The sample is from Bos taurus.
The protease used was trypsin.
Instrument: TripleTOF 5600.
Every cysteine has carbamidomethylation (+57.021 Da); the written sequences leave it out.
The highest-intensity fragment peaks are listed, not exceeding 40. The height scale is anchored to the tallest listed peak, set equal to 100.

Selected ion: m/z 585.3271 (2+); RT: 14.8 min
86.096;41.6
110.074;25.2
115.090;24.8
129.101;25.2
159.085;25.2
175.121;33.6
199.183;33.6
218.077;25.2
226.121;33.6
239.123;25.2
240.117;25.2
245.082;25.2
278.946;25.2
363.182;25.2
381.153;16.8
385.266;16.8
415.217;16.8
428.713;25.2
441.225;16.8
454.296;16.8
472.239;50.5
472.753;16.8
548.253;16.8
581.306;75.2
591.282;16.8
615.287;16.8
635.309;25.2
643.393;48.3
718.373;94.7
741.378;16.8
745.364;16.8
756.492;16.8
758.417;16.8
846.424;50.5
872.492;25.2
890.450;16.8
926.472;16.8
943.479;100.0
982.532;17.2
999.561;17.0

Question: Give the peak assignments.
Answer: 175.12 (y1) | 581.31 (y5) | 718.37 (y6) | 846.42 (y7) | 943.48 (y8) | 472.24 (y8^2+) | 199.18 (a2) | 226.12 (PQ internal) | 363.18 (PQH internal) | 86.10 (imm(L/I)) | 110.07 (imm(H))

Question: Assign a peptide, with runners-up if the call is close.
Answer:
  LIPQHTGTFR, 98%

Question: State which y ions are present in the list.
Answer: y1, y5, y6, y7 and y8.